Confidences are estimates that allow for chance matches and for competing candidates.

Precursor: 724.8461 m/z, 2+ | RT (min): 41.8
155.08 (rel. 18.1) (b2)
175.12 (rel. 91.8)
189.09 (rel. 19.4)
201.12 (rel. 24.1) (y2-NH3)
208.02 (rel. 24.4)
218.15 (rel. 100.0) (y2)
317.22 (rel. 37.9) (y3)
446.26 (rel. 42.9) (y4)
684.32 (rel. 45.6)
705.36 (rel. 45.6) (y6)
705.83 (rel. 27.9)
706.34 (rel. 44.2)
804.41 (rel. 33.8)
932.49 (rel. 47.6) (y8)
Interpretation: GPTNM(+15.99)QVC(+57.02)VEVAK (firm)
Chemical formula: C59H101N17O21S2; Calculated monoisotopic mass: 1447.6799 Da; Mass error: -1.6 ppm; Intensity explained: 52%; Bonds covered: 6 of 12; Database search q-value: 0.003; Protein match: Clathrin heavy chain (CHC, B8C8U9); Location: 676-688; Residues whose order the peaks leave open: G1-P2, T3-M5, Q6-V7, C8-V9, A12-K13

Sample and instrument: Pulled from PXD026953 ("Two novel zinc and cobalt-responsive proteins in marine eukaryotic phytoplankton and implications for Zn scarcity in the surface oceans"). The study asks how marine diatoms respond at the proteome level to scarce zinc and cobalt, and identifies two Zn/Co responsive proteins (ZCRP-A and ZCRP-B). In this dataset, Thalassiosira pseudonana cultures grown with added zinc (no cobalt) or with a range of added cobalt (no zinc) were analysed by label-free global proteomics. Sample conditions: organism: Thalassiosira pseudonana; strain: CCMP1335; material: whole cells; treatment: cobalt added (no zinc); time: log phase; medium: EDTA-buffered trace metal seawater medium. Proteolytic enzyme: trypsin. These spectra were measured on Q Exactive.